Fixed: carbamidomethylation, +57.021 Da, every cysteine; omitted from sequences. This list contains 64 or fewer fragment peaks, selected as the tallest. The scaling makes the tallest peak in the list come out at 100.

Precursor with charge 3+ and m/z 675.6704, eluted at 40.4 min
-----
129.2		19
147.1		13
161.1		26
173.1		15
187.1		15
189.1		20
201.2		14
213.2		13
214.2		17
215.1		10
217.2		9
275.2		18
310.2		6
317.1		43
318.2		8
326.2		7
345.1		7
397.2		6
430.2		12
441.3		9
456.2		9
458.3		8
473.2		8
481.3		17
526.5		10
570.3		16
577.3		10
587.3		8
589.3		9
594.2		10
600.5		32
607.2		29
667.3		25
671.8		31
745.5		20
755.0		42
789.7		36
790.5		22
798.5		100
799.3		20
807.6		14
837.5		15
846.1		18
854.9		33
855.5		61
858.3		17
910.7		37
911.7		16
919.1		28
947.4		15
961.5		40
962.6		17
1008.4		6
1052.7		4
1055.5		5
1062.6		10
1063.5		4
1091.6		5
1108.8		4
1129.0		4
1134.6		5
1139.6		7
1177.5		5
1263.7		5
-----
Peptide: GMQLSGSTSNTPYTPLDKK - secure
PTMs: none
Theoretical neutral mass: 2023.9885 Da
Precursor error: +0.5 ppm
Matched intensity: 43%
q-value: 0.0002
Species: Mus musculus
Measured neutral mass: 2023.989 Da
Residues the ladder does not order: G1-M2, G6-T8, S9-N10, P12-T14, P15-D17
Ions assigned: 147.1: y1, 161.1: a2, 189.1: b2, 275.2: y2, 317.1: b3, 430.2: b4, 473.2: b10-18(2+), 481.3: y8(2+), 600.5: y5, 755.0: y14(2+), 798.5: y15(2+), 846.1: y16-18(2+), 854.9: y16(2+), 919.1: y17(2+), 961.5: y8, 962.6: y8 M+1, 1062.6: y9, 1063.5: y9 M+1, 1263.7: y11

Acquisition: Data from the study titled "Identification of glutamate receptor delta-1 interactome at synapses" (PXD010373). The sample material stems from Mus musculus. The study maps proteins that bind the glutamate receptor delta-1 (GluD1) at developing synapses, to explain how it organises inhibitory synapses. GluD1 was immunoprecipitated from synaptic membrane fractions of postnatal day 15 mouse brains in three independent replicates, each compared with a control pull-down using total rabbit IgG. Experimental condition: strain: Swiss; material: brain synaptic membrane fraction; time: postnatal day 15; extract: immunoprecipitation, on-bead tryptic digest. The protease here was trypsin. Tandem mass spectra were obtained on Orbitrap Fusion Lumos by means of HCD fragmentation. Fragment tolerance: 0.5 m/z.